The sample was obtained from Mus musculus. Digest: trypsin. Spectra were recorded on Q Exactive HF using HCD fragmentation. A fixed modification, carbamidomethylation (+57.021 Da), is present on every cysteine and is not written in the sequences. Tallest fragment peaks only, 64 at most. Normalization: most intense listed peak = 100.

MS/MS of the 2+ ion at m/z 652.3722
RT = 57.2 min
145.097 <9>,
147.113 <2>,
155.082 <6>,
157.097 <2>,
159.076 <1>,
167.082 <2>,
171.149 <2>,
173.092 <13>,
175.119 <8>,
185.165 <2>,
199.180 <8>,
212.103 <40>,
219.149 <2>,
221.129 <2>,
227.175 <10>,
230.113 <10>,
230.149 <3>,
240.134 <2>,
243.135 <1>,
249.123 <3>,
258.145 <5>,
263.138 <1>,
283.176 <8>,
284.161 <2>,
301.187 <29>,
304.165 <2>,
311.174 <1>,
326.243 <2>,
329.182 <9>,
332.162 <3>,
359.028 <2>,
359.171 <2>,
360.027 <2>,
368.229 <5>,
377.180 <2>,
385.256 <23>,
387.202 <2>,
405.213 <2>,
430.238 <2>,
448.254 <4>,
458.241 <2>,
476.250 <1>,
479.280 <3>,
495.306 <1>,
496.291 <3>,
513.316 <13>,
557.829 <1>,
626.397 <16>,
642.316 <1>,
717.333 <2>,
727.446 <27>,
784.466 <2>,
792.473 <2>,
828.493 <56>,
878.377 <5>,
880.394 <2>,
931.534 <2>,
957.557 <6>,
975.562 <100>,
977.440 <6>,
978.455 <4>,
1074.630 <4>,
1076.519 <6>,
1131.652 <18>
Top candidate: ATGVFTTLQPLR
Estimated probability: 99%
Other contenders: n/a
Precursor error: +0.2 ppm | Matched intensity: 83% | Cleavages seen: 9 of 11 | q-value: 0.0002 | Taxon: Mus musculus | Precursor neutral mass: 1302.730 Da
Peaks accounted for: a2 at 145.097 | b2-H2O at 155.082 | internal GV at 157.097 | internal TG at 159.076 | b2 at 173.092 | y1 at 175.119 | b3-H2O at 212.103 | internal FT-CO at 221.129 | b3 at 230.113 | internal TGV-H2O at 240.134 | internal FT at 249.123 | internal TGV at 258.145 | a4 at 301.187 | internal GVF at 304.165 | b4-H2O at 311.174 | b4 at 329.182 | y3-NH3 at 368.229 | y3 at 385.256 | internal TGVF at 405.213 | a5 at 448.254 | b5-H2O at 458.241 | b5 at 476.250 | y8-H2O++ at 479.280 | y4-H2O at 495.306 | y4-NH3 at 496.291 | y4 at 513.316 | y5 at 626.397 | y6 at 727.446 | y7 at 828.493 | y8-H2O at 957.557 | y8 at 975.562 | y9 at 1074.630 | y10 at 1131.652